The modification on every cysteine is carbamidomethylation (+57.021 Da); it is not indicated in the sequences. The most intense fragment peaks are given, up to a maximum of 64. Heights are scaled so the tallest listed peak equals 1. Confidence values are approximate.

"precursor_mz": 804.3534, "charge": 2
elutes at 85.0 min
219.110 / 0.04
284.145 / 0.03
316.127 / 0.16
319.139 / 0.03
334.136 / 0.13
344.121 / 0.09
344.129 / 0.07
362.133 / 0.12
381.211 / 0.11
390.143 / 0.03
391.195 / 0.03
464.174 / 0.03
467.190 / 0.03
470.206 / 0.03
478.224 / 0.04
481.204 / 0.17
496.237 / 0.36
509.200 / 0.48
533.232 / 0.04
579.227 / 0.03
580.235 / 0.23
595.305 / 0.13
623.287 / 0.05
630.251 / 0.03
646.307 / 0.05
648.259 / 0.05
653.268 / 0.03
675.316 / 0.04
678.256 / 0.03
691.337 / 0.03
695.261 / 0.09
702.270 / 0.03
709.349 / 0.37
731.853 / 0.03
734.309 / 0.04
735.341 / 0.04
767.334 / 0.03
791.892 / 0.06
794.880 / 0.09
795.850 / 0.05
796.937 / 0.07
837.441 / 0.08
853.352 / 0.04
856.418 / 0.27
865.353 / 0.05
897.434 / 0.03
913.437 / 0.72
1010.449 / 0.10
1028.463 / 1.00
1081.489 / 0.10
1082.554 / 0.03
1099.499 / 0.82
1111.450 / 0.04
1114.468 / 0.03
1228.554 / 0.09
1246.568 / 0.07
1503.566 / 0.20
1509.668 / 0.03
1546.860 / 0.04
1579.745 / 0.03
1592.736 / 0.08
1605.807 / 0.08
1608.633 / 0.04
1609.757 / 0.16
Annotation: int(FA) at 219.110, int(GFN) at 319.139, a3 at 334.136, b3-H2O at 344.121, b3 at 362.133, y3 at 381.211, y4-H2O at 478.224, a4 at 481.204, y4 at 496.237, b4 at 509.200, b5 at 580.235, y5 at 595.305, y6-H2O at 691.337, b6 at 695.261, y6 at 709.349, y7 at 856.418, y8 at 913.437, y9-H2O at 1010.449, y9 at 1028.463, y10-H2O at 1081.489, y10 at 1099.499, y11-H2O at 1228.554, y11 at 1246.568
Rank 1: (-17.03)-QSYFADGFNVDFSK, confident
Molecular formula: C75H98N16O24
Error: -1.1 ppm
Share of listed intensity explained: 72%
Cleavages seen: 9 of 13
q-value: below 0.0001
Neutral mass: 1606.692 Da
Order not fixed by the main ion series: Q1-Y3, F12-K14

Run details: Digestion: trypsin. What were the spectra measured on? timsTOF Pro.